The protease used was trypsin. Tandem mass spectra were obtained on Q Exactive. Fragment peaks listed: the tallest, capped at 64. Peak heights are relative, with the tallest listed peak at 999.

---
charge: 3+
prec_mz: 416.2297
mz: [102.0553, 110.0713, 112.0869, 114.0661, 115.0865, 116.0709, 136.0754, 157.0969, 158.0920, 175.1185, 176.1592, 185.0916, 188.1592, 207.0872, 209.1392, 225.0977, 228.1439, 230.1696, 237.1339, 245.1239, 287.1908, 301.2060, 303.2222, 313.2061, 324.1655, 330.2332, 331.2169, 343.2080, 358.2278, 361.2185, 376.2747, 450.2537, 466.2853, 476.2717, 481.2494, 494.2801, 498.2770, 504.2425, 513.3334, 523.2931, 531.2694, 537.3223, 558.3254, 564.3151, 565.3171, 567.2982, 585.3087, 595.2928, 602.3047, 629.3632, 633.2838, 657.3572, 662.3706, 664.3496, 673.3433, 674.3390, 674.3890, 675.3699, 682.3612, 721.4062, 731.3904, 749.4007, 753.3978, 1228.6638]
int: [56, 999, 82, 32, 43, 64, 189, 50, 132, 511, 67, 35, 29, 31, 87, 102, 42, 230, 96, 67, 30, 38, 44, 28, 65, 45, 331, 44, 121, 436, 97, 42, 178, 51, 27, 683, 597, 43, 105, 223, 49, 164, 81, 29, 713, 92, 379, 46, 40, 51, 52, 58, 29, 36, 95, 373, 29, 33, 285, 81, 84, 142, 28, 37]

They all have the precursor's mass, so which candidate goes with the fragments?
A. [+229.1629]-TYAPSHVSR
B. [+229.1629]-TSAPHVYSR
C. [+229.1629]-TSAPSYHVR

A, namely [+229.1629]-TYAPSHVSR. Matches (b and y ions) = 11 for A, 2 for B and 2 for C.

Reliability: confident
Fragment annotation:
  110.0713 immonium H
  112.0869 immonium R-NH3
  136.0754 immonium Y
  157.0969 internal PS-CO
  158.0920 y1-NH3
  175.1185 y1
  185.0916 internal PS
  207.0872 internal SH-H2O
  209.1392 internal HV-CO
  225.0977 internal SH
  230.1696 tag ion
  237.1339 internal HV
  245.1239 y2-NH3
  303.2222 a1
  324.1655 internal SHV
  331.2169 b1
  343.2080 y3-H2O
  361.2185 y3
  466.2853 a2
  476.2717 b2-H2O
  481.2494 y4-NH3
  494.2801 b2
  498.2770 y4
  537.3223 a3
  565.3171 b3
  567.2982 y5-H2O
  585.3087 y5
  662.3706 b4
  664.3496 y6-H2O
  682.3612 y6
  721.4062 a5
  731.3904 b5-H2O
  749.4007 b5
  753.3978 y7